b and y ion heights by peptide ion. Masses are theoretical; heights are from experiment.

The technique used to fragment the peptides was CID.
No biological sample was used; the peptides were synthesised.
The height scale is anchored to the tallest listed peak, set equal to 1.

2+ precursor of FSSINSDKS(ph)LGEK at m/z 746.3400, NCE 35
235.11 ... 0.13 [b2]
276.16 ... 0.25 [y2]
322.14 ... 0.08 [b3]
333.18 ... 0.42 [y3]
371.18 ... 0.08 [y6++]
428.69 ... 0.13 [y7++]
435.22 ... 0.12 [b4]
440.21 ... 0.14 [b8++]
446.26 ... 0.58 [y4]
472.21 ... 0.10 [y8++]
523.71 ... 0.15 [b9++]
529.23 ... 0.28 [y9++]
549.27 ... 0.12 [b5]
580.26 ... 1.00 [b10++]
585.77 ... 0.35 [y10++]
608.77 ... 0.11 [b11++]
613.26 ... 0.47 [y5]
629.29 ... 0.56 [y11++]
636.30 ... 0.04 [b6]
672.81 ... 0.25 [y12++]
751.33 ... 0.20 [b7]
856.38 ... 0.12 [y7]
879.42 ... 0.63 [b8]
943.41 ... 0.26 [y8]
1046.42 ... 0.07 [b9]
1057.46 ... 0.46 [y9]
1159.50 ... 0.12 [b10]
1170.54 ... 0.07 [y10]
1216.52 ... 0.10 [b11]
1257.57 ... 0.07 [y11]
1345.57 ... 0.27 [b12]

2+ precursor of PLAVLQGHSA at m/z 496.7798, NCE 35
177.09 ... 0.04 [y2]
211.14 ... 0.40 [b2]
282.18 ... 0.39 [b3]
314.15 ... 0.07 [y3]
371.17 ... 0.21 [y4]
381.25 ... 0.46 [b4]
391.71 ... 0.02 [y8++]
408.74 ... 0.26 [b8++]
448.25 ... 0.09 [y9++]
452.26 ... 0.62 [b9++]
612.31 ... 0.61 [y6]
622.39 ... 0.19 [b6]
679.41 ... 0.03 [b7]
711.38 ... 0.30 [y7]
782.42 ... 1.00 [y8]
816.47 ... 0.07 [b8]
895.50 ... 0.09 [y9]

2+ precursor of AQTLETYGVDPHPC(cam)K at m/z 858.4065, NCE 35
301.15 ... 0.02 [b3]
307.14 ... 0.02 [y2]
404.20 ... 0.24 [y3]
414.23 ... 0.01 [b4]
541.26 ... 0.06 [y4]
543.28 ... 0.03 [b5]
638.31 ... 1.00 [y5]
644.33 ... 0.03 [b6]
651.79 ... 0.01 [y11++]
708.33 ... 0.02 [y12++]
753.33 ... 0.17 [y6]
758.86 ... 0.08 [y13++]
785.35 ... 0.01 [b14++]
807.39 ... 0.06 [b7]
822.89 ... 0.03 [y14++]
909.42 ... 0.26 [y8]
963.48 ... 0.11 [b9]
1072.49 ... 0.15 [y9]
1078.51 ... 0.32 [b10]
1173.54 ... 0.17 [y10]
1302.58 ... 0.11 [y11]
1312.62 ... 0.15 [b12]
1415.66 ... 0.04 [y12]
1516.71 ... 0.04 [y13]
1569.70 ... 0.01 [b14]

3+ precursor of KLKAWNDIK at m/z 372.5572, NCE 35
147.11 ... 0.06 [y1]
185.64 ... 0.02 [b3++]
242.19 ... 0.08 [b2]
260.20 ... 0.58 [y2]
314.20 ... 0.01 [b5++]
338.18 ... 0.01 [y5++]
428.74 ... 1.00 [b7++]
437.74 ... 0.03 [y7++]
441.32 ... 0.02 [b4]
485.28 ... 0.05 [b8++]
489.27 ... 0.01 [y4]
494.28 ... 0.09 [y8++]

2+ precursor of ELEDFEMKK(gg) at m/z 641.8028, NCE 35
243.13 ... 0.41 [b2]
261.16 ... 0.31 [y1]
325.17 ... 0.02 [y4++]
372.18 ... 0.24 [b3]
389.25 ... 0.30 [y2]
398.70 ... 0.11 [y5++]
456.22 ... 0.16 [y6++]
487.20 ... 0.22 [b4]
511.73 ... 0.60 [b8++]
520.29 ... 1.00 [y3]
577.28 ... 0.57 [y8++]
634.27 ... 0.31 [b5]
649.33 ... 0.31 [y4]
763.31 ... 0.19 [b6]
796.40 ... 0.58 [y5]
894.35 ... 0.16 [b7]
911.43 ... 0.83 [y6]
1022.45 ... 0.08 [b8]
1040.47 ... 0.39 [y7]
1153.56 ... 0.09 [y8]

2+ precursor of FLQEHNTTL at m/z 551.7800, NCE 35
233.15 ... 0.61 [y2]
261.16 ... 0.24 [b2]
334.20 ... 0.02 [y3]
389.22 ... 0.09 [b3]
421.70 ... 0.15 [y7++]
435.71 ... 0.11 [b7++]
448.24 ... 0.02 [y4]
478.25 ... 0.74 [y8++]
486.23 ... 1.00 [b8++]
518.26 ... 0.05 [b4]
585.30 ... 0.10 [y5]
655.32 ... 0.10 [b5]
714.34 ... 0.20 [y6]
769.36 ... 0.10 [b6]
842.40 ... 0.57 [y7]
870.41 ... 0.50 [b7]
955.48 ... 0.03 [y8]
971.46 ... 0.28 [b8]

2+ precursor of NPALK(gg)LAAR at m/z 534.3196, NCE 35
175.12 ... 0.11 [y1]
212.10 ... 0.17 [b2]
246.16 ... 0.42 [y2]
283.14 ... 0.24 [b3]
317.19 ... 0.31 [y3]
336.71 ... 0.06 [y5++]
393.25 ... 0.05 [y6++]
396.22 ... 0.19 [b4]
428.77 ... 0.59 [y7++]
430.28 ... 0.53 [y4]
477.30 ... 1.00 [y8++]
638.36 ... 0.18 [b5]
672.42 ... 0.64 [y5]
751.45 ... 0.16 [b6]
785.50 ... 0.49 [y6]
822.48 ... 0.38 [b7]
856.54 ... 0.16 [y7]
893.52 ... 0.15 [b8]
953.59 ... 0.01 [y8]

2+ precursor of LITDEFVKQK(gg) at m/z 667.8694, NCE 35
227.18 ... 0.09 [b2]
261.16 ... 0.17 [y1]
328.22 ... 0.06 [b3]
389.21 ... 0.16 [y2]
443.25 ... 0.07 [b4]
446.75 ... 0.02 [y6++]
504.26 ... 0.02 [y7++]
517.31 ... 1.00 [y3]
554.79 ... 0.70 [y8++]
572.29 ... 0.11 [b5]
611.33 ... 0.30 [y9++]
616.38 ... 0.52 [y4]
719.36 ... 0.17 [b6]
763.45 ... 0.44 [y5]
818.43 ... 0.38 [b7]
892.49 ... 0.18 [y6]
946.52 ... 0.08 [b8]
1007.52 ... 0.16 [y7]
1074.58 ... 0.24 [b9]
1108.56 ... 0.45 [y8]

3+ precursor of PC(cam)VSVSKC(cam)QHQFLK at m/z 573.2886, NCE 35
258.09 ... 0.23 [b2]
260.20 ... 0.04 [y2]
357.16 ... 0.09 [b3]
407.27 ... 0.05 [y3]
444.19 ... 0.04 [b4]
459.71 ... 0.03 [b8++]
480.74 ... 0.10 [y7++]
523.74 ... 0.01 [b9++]
535.32 ... 0.08 [y4]
543.26 ... 0.08 [b5]
544.79 ... 0.07 [y8++]
588.30 ... 0.10 [y9++]
592.27 ... 0.04 [b10++]
630.29 ... 0.02 [b6]
637.84 ... 0.07 [y10++]
656.30 ... 0.05 [b11++]
672.38 ... 0.10 [y5]
681.35 ... 0.54 [y11++]
729.83 ... 0.11 [b12++]
730.89 ... 1.00 [y12++]
758.39 ... 0.04 [b7]
786.38 ... 0.29 [b13++]
800.44 ... 0.04 [y6]
810.90 ... 0.53 [y13++]
960.47 ... 0.06 [y7]

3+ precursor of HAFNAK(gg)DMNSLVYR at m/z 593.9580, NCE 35
175.12 ... 0.02 [y1]
209.10 ... 0.08 [b2]
219.13 ... 0.01 [y3++]
271.13 ... 0.02 [b5++]
275.67 ... 0.01 [y4++]
338.18 ... 0.24 [y2]
356.17 ... 0.11 [b3]
376.21 ... 0.02 [y6++]
392.20 ... 0.15 [b6++]
437.25 ... 0.29 [y3]
441.73 ... 0.06 [y7++]
449.71 ... 0.18 [b7++]
470.21 ... 0.15 [b4]
499.24 ... 0.01 [y8++]
515.23 ... 0.16 [b8++]
541.25 ... 0.34 [b5]
550.33 ... 1.00 [y4]
572.25 ... 0.19 [b9++]
615.77 ... 0.05 [b10++]
620.31 ... 0.07 [y9++]
637.37 ... 0.36 [y5]
655.83 ... 0.05 [y10++]
672.31 ... 0.19 [b11++]
712.85 ... 0.14 [y11++]
721.85 ... 0.11 [b12++]
751.41 ... 0.75 [y6]
783.39 ... 0.10 [b6]
786.39 ... 0.26 [y12++]
803.38 ... 0.05 [b13++]
821.90 ... 0.13 [y13++]
882.45 ... 0.24 [y7]
898.42 ... 0.08 [b7]
997.48 ... 0.21 [y8]
1029.46 ... 0.03 [b8]

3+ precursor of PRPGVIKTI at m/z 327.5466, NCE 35
132.10 ... 0.11 [y1]
204.62 ... 0.04 [b4++]
233.15 ... 0.14 [y2]
237.67 ... 0.21 [y4++]
254.16 ... 0.96 [b2]
287.20 ... 0.04 [y5++]
310.70 ... 0.11 [b6++]
315.71 ... 0.14 [y6++]
361.24 ... 0.25 [y3]
364.24 ... 1.00 [y7++]
374.75 ... 0.46 [b7++]
408.24 ... 0.29 [b4]
425.27 ... 0.57 [b8++]
442.29 ... 0.14 [y8++]
474.33 ... 0.43 [y4]
507.30 ... 0.29 [b5]
573.40 ... 0.02 [y5]
620.39 ... 0.21 [b6]
630.42 ... 0.02 [y6]

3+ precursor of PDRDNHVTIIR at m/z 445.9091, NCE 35
175.12 ... 0.03 [y1]
213.09 ... 0.01 [b2]
242.61 ... 0.01 [b4++]
251.67 ... 0.03 [y4++]
288.20 ... 0.03 [y2]
301.21 ... 0.04 [y5++]
368.16 ... 0.62 [b6++]
369.19 ... 0.08 [b3]
401.29 ... 0.11 [y3]
417.70 ... 0.86 [b7++]
426.76 ... 0.41 [y7++]
468.22 ... 0.06 [b8++]
484.22 ... 0.29 [b4]
502.33 ... 1.00 [y4]
524.76 ... 0.03 [b9++]
562.32 ... 0.02 [y9++]
581.30 ... 0.02 [b10++]
598.26 ... 0.04 [b5]
601.40 ... 0.26 [y5]
619.83 ... 0.03 [y10++]
735.32 ... 0.13 [b6]

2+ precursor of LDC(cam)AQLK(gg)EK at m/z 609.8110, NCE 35
229.12 ... 0.04 [b2]
276.16 ... 0.13 [y2]
389.15 ... 0.15 [b3]
460.19 ... 0.09 [b4]
495.76 ... 1.00 [y7++]
518.29 ... 0.39 [y3]
536.76 ... 0.01 [b8++]
553.27 ... 0.54 [y8++]
588.24 ... 0.20 [b5]
631.38 ... 0.36 [y4]
701.33 ... 0.12 [b6]
759.44 ... 0.29 [y5]
830.47 ... 0.28 [y6]
943.47 ... 0.19 [b7]
990.50 ... 0.12 [y7]
1072.51 ... 0.13 [b8]
1105.53 ... 0.03 [y8]